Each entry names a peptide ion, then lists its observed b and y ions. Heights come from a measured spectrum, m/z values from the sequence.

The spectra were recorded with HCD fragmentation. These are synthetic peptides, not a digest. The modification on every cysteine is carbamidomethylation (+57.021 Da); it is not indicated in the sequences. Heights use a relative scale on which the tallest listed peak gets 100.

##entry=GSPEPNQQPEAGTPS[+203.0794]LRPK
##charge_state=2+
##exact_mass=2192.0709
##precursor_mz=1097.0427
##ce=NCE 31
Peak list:
  mz = 244.166, RelativeIntensity = 4, label = y2
  mz = 371.156, RelativeIntensity = 5, label = b4
  mz = 513.351, RelativeIntensity = 4, label = y4
  mz = 710.310, RelativeIntensity = 4, label = b7
  mz = 838.369, RelativeIntensity = 26, label = b8
  mz = 900.515, RelativeIntensity = 26, label = y6
  mz = 911.968, RelativeIntensity = 45, label = y15²⁺
  mz = 1001.563, RelativeIntensity = 6, label = y7
  mz = 1025.016, RelativeIntensity = 31, label = y17²⁺
  mz = 1058.584, RelativeIntensity = 15, label = y8
  mz = 1129.621, RelativeIntensity = 7, label = y9
  mz = 1293.571, RelativeIntensity = 5, label = b13
  mz = 1355.717, RelativeIntensity = 100, label = y11
  mz = 1483.775, RelativeIntensity = 14, label = y12
END

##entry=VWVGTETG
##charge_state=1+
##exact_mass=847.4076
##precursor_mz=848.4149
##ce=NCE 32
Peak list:
  mz = 177.087, RelativeIntensity = 7, label = y2
  mz = 286.155, RelativeIntensity = 100, label = b2
  mz = 306.130, RelativeIntensity = 2, label = y3
  mz = 385.223, RelativeIntensity = 10, label = b3
  mz = 442.245, RelativeIntensity = 6, label = b4
  mz = 464.199, RelativeIntensity = 3, label = y5
  mz = 543.293, RelativeIntensity = 4, label = b5
  mz = 563.267, RelativeIntensity = 10, label = y6
  mz = 672.335, RelativeIntensity = 4, label = b6
END

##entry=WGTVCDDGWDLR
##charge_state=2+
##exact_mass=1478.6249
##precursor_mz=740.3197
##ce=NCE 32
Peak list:
  mz = 175.119, RelativeIntensity = 25, label = y1
  mz = 244.108, RelativeIntensity = 26, label = b2
  mz = 288.203, RelativeIntensity = 100, label = y2
  mz = 345.156, RelativeIntensity = 38, label = b3
  mz = 403.230, RelativeIntensity = 13, label = y3
  mz = 444.224, RelativeIntensity = 2, label = b4
  mz = 518.711, RelativeIntensity = 7, label = y8²⁺
  mz = 589.309, RelativeIntensity = 2, label = y4
  mz = 646.331, RelativeIntensity = 45, label = y5
  mz = 761.358, RelativeIntensity = 33, label = y6
  mz = 876.385, RelativeIntensity = 35, label = y7
  mz = 1036.415, RelativeIntensity = 90, label = y8
  mz = 1135.484, RelativeIntensity = 29, label = y9
  mz = 1236.531, RelativeIntensity = 14, label = y10
  mz = 1293.553, RelativeIntensity = 31, label = y11
END

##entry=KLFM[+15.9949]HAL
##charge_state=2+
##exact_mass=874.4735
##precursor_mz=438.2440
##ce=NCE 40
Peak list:
  mz = 132.102, RelativeIntensity = 33, label = y1
  mz = 203.139, RelativeIntensity = 22, label = y2
  mz = 242.186, RelativeIntensity = 13, label = b2
  mz = 337.178, RelativeIntensity = 22, label = b5²⁺
  mz = 340.198, RelativeIntensity = 100, label = y3
  mz = 389.255, RelativeIntensity = 6, label = b3
  mz = 487.233, RelativeIntensity = 9, label = y4
  mz = 536.290, RelativeIntensity = 9, label = b4
  mz = 634.302, RelativeIntensity = 13, label = y5
  mz = 673.349, RelativeIntensity = 11, label = b5
  mz = 747.386, RelativeIntensity = 6, label = y6
END

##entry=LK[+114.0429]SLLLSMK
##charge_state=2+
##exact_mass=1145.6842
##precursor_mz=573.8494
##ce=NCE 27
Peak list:
  mz = 147.113, RelativeIntensity = 11, label = y1
  mz = 278.153, RelativeIntensity = 7, label = y2
  mz = 356.229, RelativeIntensity = 18, label = b2
  mz = 365.185, RelativeIntensity = 17, label = y3
  mz = 443.261, RelativeIntensity = 4, label = b3
  mz = 478.269, RelativeIntensity = 10, label = y4
  mz = 517.307, RelativeIntensity = 26, label = y8²⁺
  mz = 556.345, RelativeIntensity = 6, label = b4
  mz = 591.353, RelativeIntensity = 8, label = y5
  mz = 669.429, RelativeIntensity = 7, label = b5
  mz = 704.438, RelativeIntensity = 10, label = y6
  mz = 782.513, RelativeIntensity = 8, label = b6
  mz = 791.470, RelativeIntensity = 100, label = y7
  mz = 869.545, RelativeIntensity = 5, label = b7
  mz = 1000.586, RelativeIntensity = 4, label = b8
  mz = 1033.607, RelativeIntensity = 10, label = y8
END

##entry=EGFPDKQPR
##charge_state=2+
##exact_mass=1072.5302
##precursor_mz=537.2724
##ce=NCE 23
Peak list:
  mz = 175.119, RelativeIntensity = 3, label = y1
  mz = 187.071, RelativeIntensity = 16, label = b2
  mz = 264.666, RelativeIntensity = 2, label = y4²⁺
  mz = 272.172, RelativeIntensity = 12, label = y2
  mz = 334.140, RelativeIntensity = 26, label = b3
  mz = 370.706, RelativeIntensity = 85, label = y6²⁺
  mz = 400.230, RelativeIntensity = 8, label = y3
  mz = 444.240, RelativeIntensity = 31, label = y7²⁺
  mz = 472.751, RelativeIntensity = 57, label = y8²⁺
  mz = 546.219, RelativeIntensity = 17, label = b5
  mz = 643.352, RelativeIntensity = 7, label = y5
  mz = 674.314, RelativeIntensity = 2, label = b6
  mz = 740.405, RelativeIntensity = 100, label = y6
  mz = 802.373, RelativeIntensity = 5, label = b7
END

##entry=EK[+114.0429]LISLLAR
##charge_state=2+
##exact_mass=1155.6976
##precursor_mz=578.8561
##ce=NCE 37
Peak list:
  mz = 175.119, RelativeIntensity = 15, label = y1
  mz = 246.156, RelativeIntensity = 11, label = y2
  mz = 359.240, RelativeIntensity = 13, label = y3
  mz = 372.188, RelativeIntensity = 9, label = b2
  mz = 472.324, RelativeIntensity = 14, label = y4
  mz = 485.272, RelativeIntensity = 9, label = b3
  mz = 514.335, RelativeIntensity = 1, label = y8²⁺
  mz = 559.356, RelativeIntensity = 92, label = y5
  mz = 672.440, RelativeIntensity = 80, label = y6
  mz = 785.524, RelativeIntensity = 100, label = y7
END